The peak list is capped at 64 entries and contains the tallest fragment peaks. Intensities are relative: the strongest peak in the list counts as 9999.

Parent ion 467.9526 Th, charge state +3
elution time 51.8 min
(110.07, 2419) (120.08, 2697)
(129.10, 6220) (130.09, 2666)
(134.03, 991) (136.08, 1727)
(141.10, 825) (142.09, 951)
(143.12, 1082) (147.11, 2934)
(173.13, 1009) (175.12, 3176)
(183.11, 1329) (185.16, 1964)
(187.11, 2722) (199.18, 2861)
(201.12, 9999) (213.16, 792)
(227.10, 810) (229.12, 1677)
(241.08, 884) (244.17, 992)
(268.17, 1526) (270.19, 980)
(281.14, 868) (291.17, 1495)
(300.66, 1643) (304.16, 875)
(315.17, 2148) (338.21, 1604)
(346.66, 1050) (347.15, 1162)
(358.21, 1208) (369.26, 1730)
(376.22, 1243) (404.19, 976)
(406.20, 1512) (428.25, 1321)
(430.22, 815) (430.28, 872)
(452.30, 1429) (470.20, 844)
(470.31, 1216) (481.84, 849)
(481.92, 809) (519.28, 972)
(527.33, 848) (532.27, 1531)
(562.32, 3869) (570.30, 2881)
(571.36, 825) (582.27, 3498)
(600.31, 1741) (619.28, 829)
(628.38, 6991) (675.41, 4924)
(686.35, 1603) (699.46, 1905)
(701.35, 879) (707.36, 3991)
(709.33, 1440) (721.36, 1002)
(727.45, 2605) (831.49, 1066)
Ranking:
#1 RLVTTGVLK[+58.0055]QTK (75%)
Fragment assignments: y1 +K (147.11); y3 +QT (376.22); y4 +K[+58.0055] (562.32); y5 +L (675.41); y5++ (338.21); y7 +GV (831.49); b2 +RL (270.19); b3 +V (369.26); b4 +T (470.31); b5 +T (571.36); b6 +G (628.38); b7 +V (727.45); y1-H2O (129.10); y1-NH3 (130.09); y3-H2O (358.21); b4-H2O (452.30); a7 (699.46); int. LK[+58.0055]Q (428.25)

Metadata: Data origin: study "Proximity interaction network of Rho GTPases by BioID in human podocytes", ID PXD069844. The analysed material came from Homo sapiens. Digested with trypsin. Run on Orbitrap Fusion.